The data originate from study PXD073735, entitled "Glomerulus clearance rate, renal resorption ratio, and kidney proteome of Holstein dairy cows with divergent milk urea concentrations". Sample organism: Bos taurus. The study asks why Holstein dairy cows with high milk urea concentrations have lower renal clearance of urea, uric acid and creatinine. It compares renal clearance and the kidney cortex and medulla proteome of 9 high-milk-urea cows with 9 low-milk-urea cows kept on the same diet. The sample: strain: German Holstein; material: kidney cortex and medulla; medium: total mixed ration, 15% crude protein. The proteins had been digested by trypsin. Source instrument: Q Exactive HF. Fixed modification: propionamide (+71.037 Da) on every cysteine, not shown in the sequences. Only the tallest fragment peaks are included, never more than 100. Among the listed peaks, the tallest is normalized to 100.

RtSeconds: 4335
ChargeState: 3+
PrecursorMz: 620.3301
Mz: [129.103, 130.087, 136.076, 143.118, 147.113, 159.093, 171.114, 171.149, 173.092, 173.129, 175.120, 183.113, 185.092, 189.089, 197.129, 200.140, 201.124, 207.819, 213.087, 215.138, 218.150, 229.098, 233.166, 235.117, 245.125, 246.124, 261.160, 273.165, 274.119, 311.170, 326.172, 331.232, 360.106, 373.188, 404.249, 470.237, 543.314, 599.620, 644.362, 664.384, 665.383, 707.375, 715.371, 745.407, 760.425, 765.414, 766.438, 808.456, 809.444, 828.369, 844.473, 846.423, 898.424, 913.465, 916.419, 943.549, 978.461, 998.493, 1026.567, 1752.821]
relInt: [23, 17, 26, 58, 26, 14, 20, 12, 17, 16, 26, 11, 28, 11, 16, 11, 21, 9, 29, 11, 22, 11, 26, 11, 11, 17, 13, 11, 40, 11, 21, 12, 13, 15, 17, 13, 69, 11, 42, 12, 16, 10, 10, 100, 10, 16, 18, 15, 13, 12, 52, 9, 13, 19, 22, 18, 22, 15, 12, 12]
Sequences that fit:
1) GIGNGFPMAAVVTTPDIAK | high, 99%
Modified residues: none; Molecular formula: C83H135N21O25S; Calculated mass: 1857.9659 Da; Share of listed intensity explained: 53%; Bonds covered: 9 of 18; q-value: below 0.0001; Protein match: Alanine--glyoxylate aminotransferase 2, mitochondrial (AGXT2, Q17QF0); Observed mass: 1857.968 Da; Residues whose order the peaks leave open: G1-I2, G3-A10, P15-D16
Fragment annotation:
  147.113 y1
  218.150 y2
  331.232 y3
  543.314 y5
  644.362 y6
  745.407 y7
  844.473 y8
  943.549 y9
  171.114 b2
  916.419 b10
  129.103 y1-H2O
  130.087 y1-NH3
  201.124 y2-NH3
  828.369 b9-NH3
  898.424 b10-H2O
  998.493 b11-NH3
  143.118 a2
  200.140 a3
  185.092 int(PD-CO)
  213.087 int(PD)
  326.172 int(PDI)
  373.188 int(MAAV)